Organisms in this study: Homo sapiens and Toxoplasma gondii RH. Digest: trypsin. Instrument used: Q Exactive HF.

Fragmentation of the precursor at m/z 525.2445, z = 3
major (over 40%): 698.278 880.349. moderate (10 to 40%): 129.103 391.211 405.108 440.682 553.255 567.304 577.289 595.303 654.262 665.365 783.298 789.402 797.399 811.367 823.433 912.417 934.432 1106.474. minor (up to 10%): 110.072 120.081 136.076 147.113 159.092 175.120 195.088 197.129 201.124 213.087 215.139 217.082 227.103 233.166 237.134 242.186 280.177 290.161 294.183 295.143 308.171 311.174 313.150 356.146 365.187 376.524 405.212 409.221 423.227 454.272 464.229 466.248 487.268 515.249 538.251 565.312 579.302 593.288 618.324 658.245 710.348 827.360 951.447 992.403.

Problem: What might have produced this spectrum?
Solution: HGITWVPEEC[+57.0215]SMK [99%]

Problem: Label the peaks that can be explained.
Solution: Imm-H at 110.072 | y1-18 at 129.103 | y1 at 147.113 | Imm-W at 159.092 | b2 at 195.088 | internal VP at 197.129 | internal IT at 215.139 | internal PE at 227.103 | a3 at 280.177 | b3-18 at 290.161 | b3 at 308.171 | internal PEE at 356.146 | y3 at 365.187 | b4-18 at 391.211 | b4 at 409.221 | y7^2 at 440.682 | a5 at 567.304 | b5-18 at 577.289 | b5 at 595.303 | y5 at 654.262 | y6 at 783.298 | y7 at 880.349

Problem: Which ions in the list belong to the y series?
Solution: y1, y3, y5, y6 and y7.

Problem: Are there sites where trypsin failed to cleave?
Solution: There are none.